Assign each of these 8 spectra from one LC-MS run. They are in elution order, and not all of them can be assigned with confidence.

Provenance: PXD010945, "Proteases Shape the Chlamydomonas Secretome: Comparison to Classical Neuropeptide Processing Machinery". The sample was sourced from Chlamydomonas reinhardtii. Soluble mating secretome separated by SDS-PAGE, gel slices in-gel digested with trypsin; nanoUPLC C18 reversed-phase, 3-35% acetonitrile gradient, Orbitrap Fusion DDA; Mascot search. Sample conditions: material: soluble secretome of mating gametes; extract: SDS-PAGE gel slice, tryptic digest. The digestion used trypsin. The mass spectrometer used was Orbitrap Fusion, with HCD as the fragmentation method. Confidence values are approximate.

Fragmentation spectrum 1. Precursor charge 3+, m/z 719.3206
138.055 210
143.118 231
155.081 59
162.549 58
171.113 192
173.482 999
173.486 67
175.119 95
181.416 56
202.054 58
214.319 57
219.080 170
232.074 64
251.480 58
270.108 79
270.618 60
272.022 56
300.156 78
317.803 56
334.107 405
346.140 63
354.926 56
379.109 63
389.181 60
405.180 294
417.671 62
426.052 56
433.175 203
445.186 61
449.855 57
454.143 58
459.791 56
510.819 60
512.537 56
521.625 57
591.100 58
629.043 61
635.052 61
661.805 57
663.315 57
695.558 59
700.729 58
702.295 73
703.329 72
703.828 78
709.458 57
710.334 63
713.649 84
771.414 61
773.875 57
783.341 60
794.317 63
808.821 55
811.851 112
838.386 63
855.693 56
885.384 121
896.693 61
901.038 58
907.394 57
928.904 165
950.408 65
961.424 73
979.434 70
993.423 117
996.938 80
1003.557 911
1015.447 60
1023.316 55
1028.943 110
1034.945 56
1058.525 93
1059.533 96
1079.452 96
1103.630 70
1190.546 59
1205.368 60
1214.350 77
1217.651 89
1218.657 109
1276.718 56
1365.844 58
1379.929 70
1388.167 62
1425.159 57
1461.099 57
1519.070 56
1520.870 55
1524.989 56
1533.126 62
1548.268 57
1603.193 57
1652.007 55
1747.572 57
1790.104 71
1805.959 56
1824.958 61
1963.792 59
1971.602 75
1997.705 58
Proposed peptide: VAESFGC[Carbamidomethyl]NLVEGVM[Oxidation]SHEM[Oxidation]K, probability 0.99
Explained intensity: 22%
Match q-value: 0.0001
Peak labels: 794.317 = y6; 950.408 = y8; 1079.452 = y9; 703.329 = y12++; 783.341 = y13++; 811.851 = y14++; 885.384 = y15++; 928.904 = y16++; 993.423 = y17++; 1028.943 = y18++; 171.113 = b2; 300.156 = b3; 405.180 = y3-H2O; 1015.447 = y9-CH4SO; 961.424 = y17-CH4SO++; 996.938 = y18-CH4SO++; 143.118 = a2; 713.649 = precursor-NH3+++; 703.828 = y12++ isotope
Likely also present: AM[Oxidation]DVPYQVELVR, charge 2, m/z 718.37; its peaks: 175.119 = y1; 219.080 = b2; 334.107 = b3; 433.175 = b4; 1003.557 = y8; 1217.651 = y10

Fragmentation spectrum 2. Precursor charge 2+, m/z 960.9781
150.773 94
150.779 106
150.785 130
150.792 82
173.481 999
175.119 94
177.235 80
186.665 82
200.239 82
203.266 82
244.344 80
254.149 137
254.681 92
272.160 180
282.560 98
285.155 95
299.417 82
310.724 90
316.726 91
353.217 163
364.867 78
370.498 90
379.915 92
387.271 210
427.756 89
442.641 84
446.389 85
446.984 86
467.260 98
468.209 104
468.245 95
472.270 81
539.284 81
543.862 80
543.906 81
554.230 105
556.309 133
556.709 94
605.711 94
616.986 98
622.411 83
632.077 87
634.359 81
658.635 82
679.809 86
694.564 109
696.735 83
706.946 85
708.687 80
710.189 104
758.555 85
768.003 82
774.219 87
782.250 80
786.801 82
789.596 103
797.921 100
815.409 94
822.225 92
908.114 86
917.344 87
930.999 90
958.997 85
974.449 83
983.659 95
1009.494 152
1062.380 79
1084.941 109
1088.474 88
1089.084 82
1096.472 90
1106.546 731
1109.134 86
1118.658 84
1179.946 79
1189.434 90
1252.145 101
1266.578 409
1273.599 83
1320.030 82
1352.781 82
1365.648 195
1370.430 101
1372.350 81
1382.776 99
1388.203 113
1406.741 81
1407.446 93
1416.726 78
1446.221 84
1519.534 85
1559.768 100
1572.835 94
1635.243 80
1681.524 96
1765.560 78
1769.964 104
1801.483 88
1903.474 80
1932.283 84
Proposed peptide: GITVNAVC[Carbamidomethyl]PGYADTDLVR, probability 0.90
Explained intensity: 25%
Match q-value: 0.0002
Peak labels: 175.119 = y1; 387.271 = y3; 1009.494 = y9; 1106.546 = y10; 1266.578 = y11; 1365.648 = y12; 272.160 = b3; 556.309 = b6; 815.409 = b8; 254.149 = b3-H2O; 353.217 = b4-H2O; 467.260 = b5-H2O; 468.245 = b5-NH3; 539.284 = b6-NH3; 285.155 = internal VNA

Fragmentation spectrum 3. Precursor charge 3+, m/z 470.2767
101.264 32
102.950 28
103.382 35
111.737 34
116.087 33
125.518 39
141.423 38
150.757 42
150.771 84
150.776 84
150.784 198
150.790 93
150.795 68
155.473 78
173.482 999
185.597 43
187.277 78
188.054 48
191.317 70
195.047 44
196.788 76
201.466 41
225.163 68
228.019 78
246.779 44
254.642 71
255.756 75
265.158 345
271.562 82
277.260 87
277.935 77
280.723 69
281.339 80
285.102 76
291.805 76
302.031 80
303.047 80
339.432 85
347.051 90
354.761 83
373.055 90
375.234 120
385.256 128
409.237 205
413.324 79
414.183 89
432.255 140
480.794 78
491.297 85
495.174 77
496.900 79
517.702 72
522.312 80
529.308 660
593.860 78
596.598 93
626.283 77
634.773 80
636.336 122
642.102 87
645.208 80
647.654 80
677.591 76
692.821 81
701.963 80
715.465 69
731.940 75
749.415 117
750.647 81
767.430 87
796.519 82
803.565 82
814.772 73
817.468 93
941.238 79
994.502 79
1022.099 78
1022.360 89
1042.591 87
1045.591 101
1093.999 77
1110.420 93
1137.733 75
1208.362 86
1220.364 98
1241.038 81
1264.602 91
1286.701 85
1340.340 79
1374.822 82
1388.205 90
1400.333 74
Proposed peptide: TPPLSGTILPGVTR, probability 0.90
Explained intensity: 17%
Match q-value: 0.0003
Peak labels: 375.234 = y3; 432.255 = y4; 529.308 = y5; 265.158 = y5++; 767.430 = b8; 636.336 = b7-H2O; 749.415 = b8-H2O

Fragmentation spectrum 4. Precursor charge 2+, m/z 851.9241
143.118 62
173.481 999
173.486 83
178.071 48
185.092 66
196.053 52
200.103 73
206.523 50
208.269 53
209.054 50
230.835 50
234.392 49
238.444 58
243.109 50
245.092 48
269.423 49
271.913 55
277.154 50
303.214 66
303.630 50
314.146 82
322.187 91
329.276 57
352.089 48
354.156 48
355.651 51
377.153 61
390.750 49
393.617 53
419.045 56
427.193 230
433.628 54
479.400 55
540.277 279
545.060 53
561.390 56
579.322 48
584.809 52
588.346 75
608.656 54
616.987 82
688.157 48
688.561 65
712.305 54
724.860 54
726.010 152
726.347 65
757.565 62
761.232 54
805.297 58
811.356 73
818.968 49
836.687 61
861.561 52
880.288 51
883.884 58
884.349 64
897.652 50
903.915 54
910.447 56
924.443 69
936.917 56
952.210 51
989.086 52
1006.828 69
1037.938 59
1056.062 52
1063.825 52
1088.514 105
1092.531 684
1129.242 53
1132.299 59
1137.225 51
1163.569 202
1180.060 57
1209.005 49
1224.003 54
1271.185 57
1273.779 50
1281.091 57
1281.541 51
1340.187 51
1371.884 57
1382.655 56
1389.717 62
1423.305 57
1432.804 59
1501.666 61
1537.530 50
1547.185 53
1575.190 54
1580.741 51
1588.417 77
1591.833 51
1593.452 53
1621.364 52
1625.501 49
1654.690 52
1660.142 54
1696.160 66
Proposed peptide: [Acetyl]-AAQNLAPALSTGEDFR, probability 0.90
Explained intensity: 22%
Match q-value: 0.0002
Peak labels: 322.187 = y2; 811.356 = y7; 924.443 = y8; 1092.531 = y10; 1163.569 = y11; 185.092 = b2; 427.193 = b4; 540.277 = b5; 314.146 = internal AQN

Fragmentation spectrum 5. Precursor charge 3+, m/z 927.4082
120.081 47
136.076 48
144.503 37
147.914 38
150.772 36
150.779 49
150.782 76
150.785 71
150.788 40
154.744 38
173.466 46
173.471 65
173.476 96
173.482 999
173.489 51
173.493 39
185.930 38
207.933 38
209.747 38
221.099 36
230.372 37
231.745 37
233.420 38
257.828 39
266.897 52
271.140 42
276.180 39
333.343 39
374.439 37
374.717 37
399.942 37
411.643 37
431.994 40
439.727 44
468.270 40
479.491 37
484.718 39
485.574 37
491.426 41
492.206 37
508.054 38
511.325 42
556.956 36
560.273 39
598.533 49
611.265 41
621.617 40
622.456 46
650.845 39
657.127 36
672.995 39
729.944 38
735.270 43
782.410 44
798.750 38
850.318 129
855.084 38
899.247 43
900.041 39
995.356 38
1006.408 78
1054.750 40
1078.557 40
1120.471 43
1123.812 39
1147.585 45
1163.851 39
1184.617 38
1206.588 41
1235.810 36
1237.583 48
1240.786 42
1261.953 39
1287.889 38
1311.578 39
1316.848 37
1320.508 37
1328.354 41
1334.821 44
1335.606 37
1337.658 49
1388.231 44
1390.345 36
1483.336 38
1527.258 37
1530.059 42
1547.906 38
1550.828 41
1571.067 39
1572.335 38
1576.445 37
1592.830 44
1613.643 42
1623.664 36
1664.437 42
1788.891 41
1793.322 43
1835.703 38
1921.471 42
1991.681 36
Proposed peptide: AFGEQLNDALFYNQYGVENDDDSR, probability 0.60
Peak labels: 492.206 = y4; 850.318 = y7; 1006.408 = y9; 1206.588 = b11; 120.081 = immonium F; 136.076 = immonium Y

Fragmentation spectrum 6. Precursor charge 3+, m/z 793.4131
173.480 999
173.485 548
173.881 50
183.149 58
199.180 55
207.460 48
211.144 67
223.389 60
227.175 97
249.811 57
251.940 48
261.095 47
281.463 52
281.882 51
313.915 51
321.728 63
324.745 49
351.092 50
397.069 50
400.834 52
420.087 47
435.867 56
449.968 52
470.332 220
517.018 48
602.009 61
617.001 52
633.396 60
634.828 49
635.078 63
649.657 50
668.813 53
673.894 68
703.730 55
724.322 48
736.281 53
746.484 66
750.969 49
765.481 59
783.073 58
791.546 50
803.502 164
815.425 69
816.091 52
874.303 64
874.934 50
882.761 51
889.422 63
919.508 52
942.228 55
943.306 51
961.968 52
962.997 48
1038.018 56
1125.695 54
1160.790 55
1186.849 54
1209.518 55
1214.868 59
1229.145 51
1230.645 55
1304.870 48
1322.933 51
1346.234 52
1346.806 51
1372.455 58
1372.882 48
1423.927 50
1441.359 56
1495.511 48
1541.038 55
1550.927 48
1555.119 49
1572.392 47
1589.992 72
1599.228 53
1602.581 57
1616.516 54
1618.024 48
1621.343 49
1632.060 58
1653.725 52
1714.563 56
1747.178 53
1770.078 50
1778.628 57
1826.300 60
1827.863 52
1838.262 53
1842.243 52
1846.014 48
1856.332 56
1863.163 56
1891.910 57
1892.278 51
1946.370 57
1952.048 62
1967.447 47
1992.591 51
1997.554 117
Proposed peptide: LLANPGC[Carbamidomethyl]YPTC[Carbamidomethyl]SQLGLYPLLK, probability 0.90
Explained intensity: 10%
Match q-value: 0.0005
Peak labels: 470.332 = y4; 633.396 = y5; 746.484 = y6; 803.502 = y7; 227.175 = b2; 889.422 = b8; 199.180 = a2

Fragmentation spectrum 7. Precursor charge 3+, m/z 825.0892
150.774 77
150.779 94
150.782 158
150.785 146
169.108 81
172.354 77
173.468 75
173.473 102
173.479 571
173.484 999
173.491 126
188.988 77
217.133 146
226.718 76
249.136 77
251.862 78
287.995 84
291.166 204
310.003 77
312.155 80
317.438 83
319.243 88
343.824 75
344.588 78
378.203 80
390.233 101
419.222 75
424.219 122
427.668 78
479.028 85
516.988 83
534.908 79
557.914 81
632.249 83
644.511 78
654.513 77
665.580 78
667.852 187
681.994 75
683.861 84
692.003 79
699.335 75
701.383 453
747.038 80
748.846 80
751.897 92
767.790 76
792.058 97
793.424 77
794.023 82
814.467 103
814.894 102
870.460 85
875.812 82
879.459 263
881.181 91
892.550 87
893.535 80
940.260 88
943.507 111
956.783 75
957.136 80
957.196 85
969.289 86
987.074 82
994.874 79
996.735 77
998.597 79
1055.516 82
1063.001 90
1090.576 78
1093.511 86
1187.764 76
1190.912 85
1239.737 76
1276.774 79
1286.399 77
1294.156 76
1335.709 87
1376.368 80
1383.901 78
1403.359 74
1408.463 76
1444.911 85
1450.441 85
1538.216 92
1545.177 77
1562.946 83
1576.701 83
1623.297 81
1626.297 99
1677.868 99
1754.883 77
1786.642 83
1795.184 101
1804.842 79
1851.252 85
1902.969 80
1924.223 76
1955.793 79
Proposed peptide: TESVDLAPGTPAPFFELPDVVSGK, probability 0.90
Explained intensity: 16%
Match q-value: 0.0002
Peak labels: 291.166 = y3; 390.233 = y4; 701.383 = y7; 814.467 = y8; 943.507 = y9; 1090.576 = y10; 667.852 = y12++; 751.897 = y14++; 879.459 = y17++; 870.460 = y17-H2O++

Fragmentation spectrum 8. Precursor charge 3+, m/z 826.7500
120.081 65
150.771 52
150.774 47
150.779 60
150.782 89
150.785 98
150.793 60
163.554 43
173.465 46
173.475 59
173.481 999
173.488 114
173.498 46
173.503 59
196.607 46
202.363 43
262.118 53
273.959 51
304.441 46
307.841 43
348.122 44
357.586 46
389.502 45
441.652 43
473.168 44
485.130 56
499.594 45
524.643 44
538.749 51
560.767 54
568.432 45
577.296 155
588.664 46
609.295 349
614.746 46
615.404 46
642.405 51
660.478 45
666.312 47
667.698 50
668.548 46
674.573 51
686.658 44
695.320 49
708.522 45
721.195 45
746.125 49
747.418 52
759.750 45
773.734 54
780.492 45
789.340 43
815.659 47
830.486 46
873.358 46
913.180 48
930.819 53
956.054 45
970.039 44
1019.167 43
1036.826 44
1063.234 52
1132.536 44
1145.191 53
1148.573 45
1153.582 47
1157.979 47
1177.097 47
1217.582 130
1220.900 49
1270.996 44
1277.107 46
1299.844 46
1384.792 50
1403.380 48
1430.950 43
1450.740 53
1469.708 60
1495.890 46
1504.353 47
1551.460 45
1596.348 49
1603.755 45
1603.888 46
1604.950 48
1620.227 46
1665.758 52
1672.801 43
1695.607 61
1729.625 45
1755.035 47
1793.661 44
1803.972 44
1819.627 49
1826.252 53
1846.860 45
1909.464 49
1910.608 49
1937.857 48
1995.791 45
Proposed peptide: NFGIGGDGVIFALPPVGDTDLTM[Oxidation]R, probability 0.60
Peak labels: 560.767 = y10++; 1217.582 = y11; 609.295 = y11++; 262.118 = b2; 1148.573 = b12; 1153.582 = y11-CH4SO; 577.296 = y11-CH4SO++; 120.081 = immonium F